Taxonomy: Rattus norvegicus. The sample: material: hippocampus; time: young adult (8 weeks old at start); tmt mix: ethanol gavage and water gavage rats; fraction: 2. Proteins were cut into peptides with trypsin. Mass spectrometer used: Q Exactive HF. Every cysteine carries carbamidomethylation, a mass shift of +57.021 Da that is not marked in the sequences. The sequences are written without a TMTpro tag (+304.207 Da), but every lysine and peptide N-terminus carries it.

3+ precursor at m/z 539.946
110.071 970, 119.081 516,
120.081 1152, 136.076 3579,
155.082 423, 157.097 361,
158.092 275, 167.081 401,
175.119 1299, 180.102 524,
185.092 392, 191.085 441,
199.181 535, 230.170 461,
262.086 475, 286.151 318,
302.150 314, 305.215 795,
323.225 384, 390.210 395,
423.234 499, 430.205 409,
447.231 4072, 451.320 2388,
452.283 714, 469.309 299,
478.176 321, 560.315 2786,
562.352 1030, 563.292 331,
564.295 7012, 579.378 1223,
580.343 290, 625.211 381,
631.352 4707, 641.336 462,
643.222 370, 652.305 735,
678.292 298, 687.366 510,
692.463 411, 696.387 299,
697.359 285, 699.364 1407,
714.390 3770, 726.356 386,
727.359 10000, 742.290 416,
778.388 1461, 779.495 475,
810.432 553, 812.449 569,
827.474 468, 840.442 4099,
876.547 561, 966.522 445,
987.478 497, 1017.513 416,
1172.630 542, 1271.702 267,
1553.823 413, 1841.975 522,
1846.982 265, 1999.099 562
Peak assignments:
| m/z | ion |
|---|---|
| 136.076 | Imm-Y |
| 158.092 | y1-NH3 |
| 175.119 | y1 |
| 286.151 | y2-NH3 |
| 305.215 | whole tag |
| 390.210 | y3 |
| 430.205 | y4-NH3 |
| 447.231 | y4 |
| 560.315 | y5 |
| 564.295 | b3 |
| 631.352 | y6 |
| 699.364 | a4 |
| 714.390 | y7-CH4SO |
| 727.359 | b4 |
| 778.388 | y7 |
| 812.449 | a5 |
| 827.474 | y8-CH4SO |
| 840.442 | b5 |
| 987.478 | b6 |
Peptide call: GSDYLM(+15.99)ALGSQR [0.99]
Mods: oxidation on M6 | Elemental formula: C62[13C]7H113N17[15N]2O23S | Monoisotopic mass: 1616.8153 Da | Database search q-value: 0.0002